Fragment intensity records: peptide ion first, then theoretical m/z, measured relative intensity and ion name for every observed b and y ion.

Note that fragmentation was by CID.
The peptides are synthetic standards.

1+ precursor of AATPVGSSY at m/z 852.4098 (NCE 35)
341.182 3 b4
440.250 7 b5
497.272 5 b6
584.304 9 b7
609.288 100 y6
671.336 13 b8
710.336 29 y7

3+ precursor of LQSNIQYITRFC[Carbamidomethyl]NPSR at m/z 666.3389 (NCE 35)
242.150 4 b2
468.727 1 y7++
519.251 3 y8++
556.309 1 b5
575.793 3 y9++
657.325 11 y10++
721.354 5 y11++
777.896 4 y12++
834.917 11 y13++
878.433 100 y14++
942.463 3 y15++

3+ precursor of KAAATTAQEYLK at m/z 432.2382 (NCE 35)
147.113 13 y1
260.197 9 y2
308.177 39 b7++
340.684 35 y5++
342.214 9 b4
372.206 26 b8++
376.203 30 y6++
423.260 30 y3
426.727 4 y7++
443.261 13 b5
518.259 13 b10++
544.309 35 b6
552.303 43 y4
574.801 35 b11++
615.346 17 b7
680.361 100 y5
751.398 17 y6

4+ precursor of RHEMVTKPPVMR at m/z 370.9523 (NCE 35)
147.587 12 b2++
175.119 7 y1
185.422 4 b4+++
203.118 9 y3++
212.109 29 b3++
218.444 2 b5+++
243.148 3 y6+++
251.644 6 y4++
252.127 4 b6+++
277.629 31 b4++
294.167 41 b2
294.825 7 b7+++
300.170 100 y5++
306.159 15 y2
309.853 11 y8+++
327.163 40 b5++
353.533 18 y9+++
359.527 28 b9+++
377.687 3 b6++
392.550 2 b10+++
405.228 11 y3
414.742 36 y7++
423.210 37 b3
436.230 1 b11+++
441.734 13 b7++
464.276 40 y8++
490.261 2 b8++
502.281 41 y4
529.796 31 y9++
538.787 2 b9++
554.250 15 b4
588.321 3 b10++
594.317 6 y10++
599.333 51 y5
653.319 11 b5
727.428 2 y6
754.366 11 b6
828.476 1 y7

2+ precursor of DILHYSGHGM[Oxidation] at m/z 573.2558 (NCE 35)
166.053 2 y1
223.075 14 y2
229.118 17 b2
252.597 1 y5++
342.202 5 b3
360.134 7 y3
393.693 17 b7++
402.658 87 y7++
417.155 10 y4
459.200 87 y8++
462.222 23 b8++
479.261 40 b4
490.733 36 b9++
504.187 35 y5
515.742 23 y9++
642.325 23 b5
667.250 100 y6
729.357 11 b6
786.378 17 b7
804.309 64 y7
917.393 18 y8
923.437 27 b8
980.458 9 b9

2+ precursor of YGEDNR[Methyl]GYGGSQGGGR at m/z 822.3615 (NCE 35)
346.183 2 y4
448.204 1 y10++
474.242 2 y5
533.263 3 y11++
561.274 3 y6
579.205 1 b5
590.284 100 y12++
618.295 3 y7
647.798 20 y13++
675.317 13 y8
712.319 3 y14++
735.306 1 b15++
740.830 3 y15++
749.321 4 b6
806.343 8 b7
838.380 7 y9
895.402 27 y10
969.406 3 b8
1026.427 2 b9
1083.449 2 b10
1298.540 4 b12
1355.561 1 b13
1469.604 3 b15

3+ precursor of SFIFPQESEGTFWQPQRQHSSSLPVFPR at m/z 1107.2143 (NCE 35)
348.192 3 b3
615.361 4 y5
705.884 1 y12++
815.477 1 y7
818.439 27 y14++
849.414 2 b7
882.469 9 y15++
902.509 2 y8
936.446 11 b8
975.508 8 y16++
989.541 4 y9
1049.042 9 y17++
1065.489 1 b9
1126.600 1 y10
1128.077 5 y19++
1166.051 1 b19++
1192.598 7 y20++
1209.567 3 b20++
1236.114 24 y21++
1254.659 1 y11
1300.636 8 y22++
1353.141 2 b23++
1364.665 5 y23++
1413.191 100 y24++
1451.201 2 b25++
1486.726 18 y25++
1524.736 2 b26++

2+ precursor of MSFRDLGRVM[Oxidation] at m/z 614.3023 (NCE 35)
482.245 75 b8++
522.249 12 b4
531.779 38 b9++
591.328 75 y5
637.276 100 b5
706.355 25 y6

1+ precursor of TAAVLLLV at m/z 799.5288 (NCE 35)
456.282 9 b5
457.338 2 y4
556.407 1 y5
569.366 46 b6
627.444 1 y6
682.450 100 b7

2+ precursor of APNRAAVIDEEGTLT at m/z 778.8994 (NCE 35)
233.150 3 y2
334.197 1 y3
391.219 4 y4
397.238 1 b8++
439.241 8 b4
454.751 2 b9++
510.278 11 b5
519.272 2 b10++
520.261 11 y5
581.315 25 b6
583.794 8 b11++
612.304 7 b12++
637.833 2 y12++
649.304 21 y6
662.828 100 b13++
680.384 63 b7
694.854 4 y13++
719.370 96 b14++
743.381 9 y14++
764.331 28 y7
793.468 88 b8
877.415 30 y8
908.495 36 b9
976.483 11 y9
1037.537 22 b10
1047.520 4 y10
1118.558 2 y11
1166.580 28 b11
1223.601 8 b12
1274.659 4 y12
1324.649 20 b13

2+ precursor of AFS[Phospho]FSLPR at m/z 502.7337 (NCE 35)
175.119 9 y1
219.113 33 b2
272.172 100 y2
385.256 26 y3
386.111 42 b3
467.215 23 y7++
472.288 52 y4
619.356 23 y5
620.212 37 b5
733.296 5 b6
786.355 27 y6